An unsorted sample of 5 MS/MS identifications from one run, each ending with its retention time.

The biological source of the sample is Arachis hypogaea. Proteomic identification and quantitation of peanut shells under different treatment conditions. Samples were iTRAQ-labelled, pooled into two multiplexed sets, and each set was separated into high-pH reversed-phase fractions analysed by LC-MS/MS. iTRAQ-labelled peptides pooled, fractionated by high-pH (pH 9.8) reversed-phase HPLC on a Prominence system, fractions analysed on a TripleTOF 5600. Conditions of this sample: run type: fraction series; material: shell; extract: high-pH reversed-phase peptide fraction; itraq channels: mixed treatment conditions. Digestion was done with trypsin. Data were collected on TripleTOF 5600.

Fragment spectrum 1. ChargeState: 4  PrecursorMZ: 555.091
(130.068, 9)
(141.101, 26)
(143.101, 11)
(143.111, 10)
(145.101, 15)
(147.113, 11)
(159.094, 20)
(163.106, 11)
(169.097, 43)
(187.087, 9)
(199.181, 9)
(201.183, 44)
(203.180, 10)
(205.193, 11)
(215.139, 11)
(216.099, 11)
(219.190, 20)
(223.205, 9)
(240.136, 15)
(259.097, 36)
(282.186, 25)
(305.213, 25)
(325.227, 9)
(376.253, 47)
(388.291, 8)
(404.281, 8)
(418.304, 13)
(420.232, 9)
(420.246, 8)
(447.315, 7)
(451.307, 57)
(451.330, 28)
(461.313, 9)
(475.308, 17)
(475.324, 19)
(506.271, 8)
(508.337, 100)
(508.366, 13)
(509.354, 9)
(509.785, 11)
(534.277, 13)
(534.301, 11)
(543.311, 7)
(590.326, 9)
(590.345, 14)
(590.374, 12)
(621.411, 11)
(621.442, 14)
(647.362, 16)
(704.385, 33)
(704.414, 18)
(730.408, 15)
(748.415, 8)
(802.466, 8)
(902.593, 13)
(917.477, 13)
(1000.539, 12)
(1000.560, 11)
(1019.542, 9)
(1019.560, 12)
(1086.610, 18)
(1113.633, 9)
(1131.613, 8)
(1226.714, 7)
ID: (itraq8)-AVN(deam)NVNTIIAPALIGK(itraq8)
Match probability: 95%
Next best: none in contention
Peak identities:
(130.068, 9) [unassigned]
(141.101, 26) [unassigned]
(143.101, 11) [unassigned]
(143.111, 10) [unassigned]
(145.101, 15) [unassigned]
(147.113, 11) [unassigned]
(159.094, 20) [unassigned]
(163.106, 11) [unassigned]
(169.097, 43) [unassigned]
(187.087, 9) [unassigned]
(199.181, 9) [unassigned]
(201.183, 44) [unassigned]
(203.180, 10) [unassigned]
(205.193, 11) [unassigned]
(215.139, 11) [unassigned]
(216.099, 11) [unassigned]
(219.190, 20) [unassigned]
(223.205, 9) [unassigned]
(240.136, 15) [unassigned]
(259.097, 36) [unassigned]
(282.186, 25) [unassigned]
(305.213, 25) [tag ion]
(325.227, 9) [unassigned]
(376.253, 47) [b1]
(388.291, 8) [unassigned]
(404.281, 8) [unassigned]
(418.304, 13) [unassigned]
(420.232, 9) [unassigned]
(420.246, 8) [unassigned]
(447.315, 7) [a2]
(451.307, 57) [unassigned]
(451.330, 28) [unassigned]
(461.313, 9) [unassigned]
(475.308, 17) [unassigned]
(475.324, 19) [b2]
(506.271, 8) [unassigned]
(508.337, 100) [y2]
(508.366, 13) [unassigned]
(509.354, 9) [unassigned]
(509.785, 11) [unassigned]
(534.277, 13) [unassigned]
(534.301, 11) [unassigned]
(543.311, 7) [unassigned]
(590.326, 9) [unassigned]
(590.345, 14) [b3]
(590.374, 12) [unassigned]
(621.411, 11) [y3]
(621.442, 14) [unassigned]
(647.362, 16) [unassigned]
(704.385, 33) [b4]
(704.414, 18) [unassigned]
(730.408, 15) [unassigned]
(748.415, 8) [unassigned]
(802.466, 8) [unassigned]
(902.593, 13) [y6]
(917.477, 13) [unassigned]
(1000.539, 12) [b7-H2O]
(1000.560, 11) [unassigned]
(1019.542, 9) [unassigned]
(1019.560, 12) [unassigned]
(1086.610, 18) [unassigned]
(1113.633, 9) [b8-H2O]
(1131.613, 8) [b8]
(1226.714, 7) [b9-H2O]
RT (min): 35.0

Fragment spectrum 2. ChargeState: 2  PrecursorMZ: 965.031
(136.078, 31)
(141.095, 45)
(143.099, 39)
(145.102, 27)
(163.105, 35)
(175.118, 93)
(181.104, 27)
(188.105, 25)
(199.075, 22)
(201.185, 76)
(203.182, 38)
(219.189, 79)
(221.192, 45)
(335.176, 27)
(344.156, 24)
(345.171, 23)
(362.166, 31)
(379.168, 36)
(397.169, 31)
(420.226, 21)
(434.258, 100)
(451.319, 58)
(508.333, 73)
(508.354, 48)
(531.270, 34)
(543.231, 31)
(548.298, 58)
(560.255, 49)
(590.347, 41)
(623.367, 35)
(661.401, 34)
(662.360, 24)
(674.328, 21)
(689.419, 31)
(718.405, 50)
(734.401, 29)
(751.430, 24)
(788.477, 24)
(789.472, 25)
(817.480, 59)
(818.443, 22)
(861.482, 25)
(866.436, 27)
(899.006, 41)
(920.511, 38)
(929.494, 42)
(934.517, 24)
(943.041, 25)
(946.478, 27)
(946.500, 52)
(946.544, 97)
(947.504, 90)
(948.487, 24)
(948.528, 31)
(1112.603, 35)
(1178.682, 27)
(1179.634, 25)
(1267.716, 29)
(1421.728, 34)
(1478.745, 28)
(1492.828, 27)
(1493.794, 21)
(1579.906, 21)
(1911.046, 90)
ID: (itraq8)-ENIGVFVDQN(deam)GK(itraq8)
Match probability: 99%
Next best: none in contention
Peak identities:
(136.078, 31) [unassigned]
(141.095, 45) [unassigned]
(143.099, 39) [unassigned]
(145.102, 27) [unassigned]
(163.105, 35) [unassigned]
(175.118, 93) [unassigned]
(181.104, 27) [unassigned]
(188.105, 25) [unassigned]
(199.075, 22) [unassigned]
(201.185, 76) [unassigned]
(203.182, 38) [unassigned]
(219.189, 79) [unassigned]
(221.192, 45) [unassigned]
(335.176, 27) [unassigned]
(344.156, 24) [unassigned]
(345.171, 23) [unassigned]
(362.166, 31) [unassigned]
(379.168, 36) [unassigned]
(397.169, 31) [unassigned]
(420.226, 21) [unassigned]
(434.258, 100) [b1]
(451.319, 58) [y1]
(508.333, 73) [y2]
(508.354, 48) [unassigned]
(531.270, 34) [b2-NH3]
(543.231, 31) [unassigned]
(548.298, 58) [b2]
(560.255, 49) [unassigned]
(590.347, 41) [unassigned]
(623.367, 35) [y3]
(661.401, 34) [unassigned]
(662.360, 24) [unassigned]
(674.328, 21) [unassigned]
(689.419, 31) [unassigned]
(718.405, 50) [b4]
(734.401, 29) [y4-NH3]
(751.430, 24) [y4]
(788.477, 24) [unassigned]
(789.472, 25) [unassigned]
(817.480, 59) [b5]
(818.443, 22) [unassigned]
(861.482, 25) [unassigned]
(866.436, 27) [y5]
(899.006, 41) [unassigned]
(920.511, 38) [unassigned]
(929.494, 42) [unassigned]
(934.517, 24) [unassigned]
(943.041, 25) [unassigned]
(946.478, 27) [unassigned]
(946.500, 52) [unassigned]
(946.544, 97) [b6-H2O]
(947.504, 90) [b6-NH3]
(948.487, 24) [y6-NH3]
(948.528, 31) [unassigned]
(1112.603, 35) [y7]
(1178.682, 27) [unassigned]
(1179.634, 25) [unassigned]
(1267.716, 29) [unassigned]
(1421.728, 34) [b10]
(1478.745, 28) [b11]
(1492.828, 27) [unassigned]
(1493.794, 21) [unassigned]
(1579.906, 21) [unassigned]
(1911.046, 90) [unassigned]
RT (min): 20.3

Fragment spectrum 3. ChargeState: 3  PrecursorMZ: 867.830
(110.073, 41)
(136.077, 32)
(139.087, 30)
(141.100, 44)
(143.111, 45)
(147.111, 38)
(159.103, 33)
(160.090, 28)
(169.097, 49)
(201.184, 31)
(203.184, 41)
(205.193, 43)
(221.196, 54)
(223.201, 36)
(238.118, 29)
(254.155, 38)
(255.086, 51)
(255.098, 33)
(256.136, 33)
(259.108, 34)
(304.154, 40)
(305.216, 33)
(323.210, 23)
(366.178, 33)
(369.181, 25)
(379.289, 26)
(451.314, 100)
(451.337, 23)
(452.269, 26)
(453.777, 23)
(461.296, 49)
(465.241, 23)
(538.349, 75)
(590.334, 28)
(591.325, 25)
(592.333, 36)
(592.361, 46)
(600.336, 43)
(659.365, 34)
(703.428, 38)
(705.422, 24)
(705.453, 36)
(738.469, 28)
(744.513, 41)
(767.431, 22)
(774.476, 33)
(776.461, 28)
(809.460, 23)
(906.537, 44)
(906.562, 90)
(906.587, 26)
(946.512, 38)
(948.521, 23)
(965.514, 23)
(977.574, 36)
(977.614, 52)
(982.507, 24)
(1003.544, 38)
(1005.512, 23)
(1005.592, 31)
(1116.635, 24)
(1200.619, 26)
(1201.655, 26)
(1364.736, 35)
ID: (itraq8)-REIAGDGLTFFIAPASISK(itraq8)
Match probability: 99%
Next best: none in contention
Peak identities:
(110.073, 41) [unassigned]
(136.077, 32) [unassigned]
(139.087, 30) [unassigned]
(141.100, 44) [unassigned]
(143.111, 45) [unassigned]
(147.111, 38) [unassigned]
(159.103, 33) [unassigned]
(160.090, 28) [unassigned]
(169.097, 49) [unassigned]
(201.184, 31) [unassigned]
(203.184, 41) [unassigned]
(205.193, 43) [unassigned]
(221.196, 54) [unassigned]
(223.201, 36) [unassigned]
(238.118, 29) [unassigned]
(254.155, 38) [unassigned]
(255.086, 51) [unassigned]
(255.098, 33) [unassigned]
(256.136, 33) [unassigned]
(259.108, 34) [unassigned]
(304.154, 40) [unassigned]
(305.216, 33) [unassigned]
(323.210, 23) [unassigned]
(366.178, 33) [unassigned]
(369.181, 25) [unassigned]
(379.289, 26) [unassigned]
(451.314, 100) [y1]
(451.337, 23) [unassigned]
(452.269, 26) [unassigned]
(453.777, 23) [y6^2+]
(461.296, 49) [unassigned]
(465.241, 23) [unassigned]
(538.349, 75) [y2]
(590.334, 28) [unassigned]
(591.325, 25) [unassigned]
(592.333, 36) [unassigned]
(592.361, 46) [unassigned]
(600.336, 43) [b9-H2O^2+]
(659.365, 34) [unassigned]
(703.428, 38) [b3]
(705.422, 24) [unassigned]
(705.453, 36) [unassigned]
(738.469, 28) [y4]
(744.513, 41) [unassigned]
(767.431, 22) [unassigned]
(774.476, 33) [b4]
(776.461, 28) [unassigned]
(809.460, 23) [unassigned]
(906.537, 44) [unassigned]
(906.562, 90) [y6]
(906.587, 26) [unassigned]
(946.512, 38) [b6]
(948.521, 23) [unassigned]
(965.514, 23) [unassigned]
(977.574, 36) [y7]
(977.614, 52) [unassigned]
(982.507, 24) [unassigned]
(1003.544, 38) [b7]
(1005.512, 23) [unassigned]
(1005.592, 31) [unassigned]
(1116.635, 24) [b8]
(1200.619, 26) [unassigned]
(1201.655, 26) [unassigned]
(1364.736, 35) [b10]
RT (min): 46.9

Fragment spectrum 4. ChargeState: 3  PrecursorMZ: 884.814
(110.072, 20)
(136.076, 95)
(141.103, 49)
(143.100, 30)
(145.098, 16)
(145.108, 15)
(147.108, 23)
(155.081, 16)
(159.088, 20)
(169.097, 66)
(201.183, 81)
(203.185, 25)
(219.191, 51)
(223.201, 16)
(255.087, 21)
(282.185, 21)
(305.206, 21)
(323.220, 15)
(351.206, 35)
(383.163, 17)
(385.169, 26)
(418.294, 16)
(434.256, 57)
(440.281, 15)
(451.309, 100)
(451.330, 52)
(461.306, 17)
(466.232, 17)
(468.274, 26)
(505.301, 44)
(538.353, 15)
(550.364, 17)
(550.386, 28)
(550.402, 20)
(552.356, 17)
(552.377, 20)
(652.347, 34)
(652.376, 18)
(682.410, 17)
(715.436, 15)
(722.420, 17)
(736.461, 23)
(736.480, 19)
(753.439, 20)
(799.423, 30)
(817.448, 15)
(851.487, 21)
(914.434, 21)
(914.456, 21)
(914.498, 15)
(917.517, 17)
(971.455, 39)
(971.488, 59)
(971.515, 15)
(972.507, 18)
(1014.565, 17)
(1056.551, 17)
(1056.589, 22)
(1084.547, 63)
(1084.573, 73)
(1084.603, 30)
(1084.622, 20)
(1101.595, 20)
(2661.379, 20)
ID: (itraq8)-EAFFN(deam)GIPAISVSYDWVK(itraq8)
Match probability: 99%
Next best: none in contention
Peak identities:
(110.072, 20) [unassigned]
(136.076, 95) [immonium Y]
(141.103, 49) [unassigned]
(143.100, 30) [unassigned]
(145.098, 16) [unassigned]
(145.108, 15) [unassigned]
(147.108, 23) [unassigned]
(155.081, 16) [unassigned]
(159.088, 20) [unassigned]
(169.097, 66) [unassigned]
(201.183, 81) [unassigned]
(203.185, 25) [unassigned]
(219.191, 51) [unassigned]
(223.201, 16) [unassigned]
(255.087, 21) [unassigned]
(282.185, 21) [unassigned]
(305.206, 21) [unassigned]
(323.220, 15) [unassigned]
(351.206, 35) [unassigned]
(383.163, 17) [unassigned]
(385.169, 26) [unassigned]
(418.294, 16) [unassigned]
(434.256, 57) [b1]
(440.281, 15) [unassigned]
(451.309, 100) [y1]
(451.330, 52) [unassigned]
(461.306, 17) [unassigned]
(466.232, 17) [unassigned]
(468.274, 26) [unassigned]
(505.301, 44) [b2]
(538.353, 15) [unassigned]
(550.364, 17) [unassigned]
(550.386, 28) [y2]
(550.402, 20) [unassigned]
(552.356, 17) [unassigned]
(552.377, 20) [unassigned]
(652.347, 34) [unassigned]
(652.376, 18) [unassigned]
(682.410, 17) [unassigned]
(715.436, 15) [unassigned]
(722.420, 17) [unassigned]
(736.461, 23) [y3]
(736.480, 19) [unassigned]
(753.439, 20) [unassigned]
(799.423, 30) [b4]
(817.448, 15) [unassigned]
(851.487, 21) [y4]
(914.434, 21) [unassigned]
(914.456, 21) [b5]
(914.498, 15) [unassigned]
(917.517, 17) [unassigned]
(971.455, 39) [unassigned]
(971.488, 59) [b6]
(971.515, 15) [unassigned]
(972.507, 18) [unassigned]
(1014.565, 17) [y5]
(1056.551, 17) [unassigned]
(1056.589, 22) [unassigned]
(1084.547, 63) [unassigned]
(1084.573, 73) [b7]
(1084.603, 30) [unassigned]
(1084.622, 20) [unassigned]
(1101.595, 20) [y6]
(2661.379, 20) [unassigned]
RT (min): 54.0

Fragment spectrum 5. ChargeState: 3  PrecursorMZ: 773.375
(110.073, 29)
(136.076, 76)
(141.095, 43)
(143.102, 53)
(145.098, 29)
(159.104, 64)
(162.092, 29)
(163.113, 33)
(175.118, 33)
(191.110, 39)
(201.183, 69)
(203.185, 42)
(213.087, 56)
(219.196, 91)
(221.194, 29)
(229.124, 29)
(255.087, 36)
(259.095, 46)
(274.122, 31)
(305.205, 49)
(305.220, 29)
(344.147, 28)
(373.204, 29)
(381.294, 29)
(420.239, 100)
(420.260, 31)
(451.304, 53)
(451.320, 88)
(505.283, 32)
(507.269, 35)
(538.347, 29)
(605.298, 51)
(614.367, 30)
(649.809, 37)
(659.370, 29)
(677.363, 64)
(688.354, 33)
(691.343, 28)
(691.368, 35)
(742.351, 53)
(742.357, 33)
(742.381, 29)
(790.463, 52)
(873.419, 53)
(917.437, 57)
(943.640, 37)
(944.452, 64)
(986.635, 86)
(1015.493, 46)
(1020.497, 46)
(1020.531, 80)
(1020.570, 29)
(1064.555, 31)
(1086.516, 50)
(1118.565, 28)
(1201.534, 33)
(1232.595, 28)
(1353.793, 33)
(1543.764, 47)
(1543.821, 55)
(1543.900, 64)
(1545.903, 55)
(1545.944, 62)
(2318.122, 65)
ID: (itraq8)-N(deam)SIGIDDPDAAAMHMEIGR
Match probability: 99%
Next best: none in contention
Peak identities:
(110.073, 29) [immonium H]
(136.076, 76) [unassigned]
(141.095, 43) [unassigned]
(143.102, 53) [unassigned]
(145.098, 29) [unassigned]
(159.104, 64) [unassigned]
(162.092, 29) [unassigned]
(163.113, 33) [unassigned]
(175.118, 33) [y1]
(191.110, 39) [unassigned]
(201.183, 69) [unassigned]
(203.185, 42) [unassigned]
(213.087, 56) [unassigned]
(219.196, 91) [unassigned]
(221.194, 29) [unassigned]
(229.124, 29) [y4-NH3^2+]
(255.087, 36) [unassigned]
(259.095, 46) [unassigned]
(274.122, 31) [internal-AAM]
(305.205, 49) [unassigned]
(305.220, 29) [unassigned]
(344.147, 28) [internal-IDD]
(373.204, 29) [unassigned]
(381.294, 29) [unassigned]
(420.239, 100) [b1]
(420.260, 31) [unassigned]
(451.304, 53) [unassigned]
(451.320, 88) [unassigned]
(505.283, 32) [unassigned]
(507.269, 35) [b2]
(538.347, 29) [unassigned]
(605.298, 51) [y5]
(614.367, 30) [unassigned]
(649.809, 37) [y12^2+]
(659.370, 29) [b4-H2O]
(677.363, 64) [unassigned]
(688.354, 33) [unassigned]
(691.343, 28) [unassigned]
(691.368, 35) [unassigned]
(742.351, 53) [unassigned]
(742.357, 33) [y6]
(742.381, 29) [unassigned]
(790.463, 52) [b5]
(873.419, 53) [y7]
(917.437, 57) [unassigned]
(943.640, 37) [unassigned]
(944.452, 64) [y8]
(986.635, 86) [unassigned]
(1015.493, 46) [y9]
(1020.497, 46) [unassigned]
(1020.531, 80) [b7]
(1020.570, 29) [unassigned]
(1064.555, 31) [unassigned]
(1086.516, 50) [y10]
(1118.565, 28) [unassigned]
(1201.534, 33) [y11]
(1232.595, 28) [b9]
(1353.793, 33) [unassigned]
(1543.764, 47) [unassigned]
(1543.821, 55) [unassigned]
(1543.900, 64) [unassigned]
(1545.903, 55) [unassigned]
(1545.944, 62) [unassigned]
(2318.122, 65) [unassigned]
RT (min): 26.2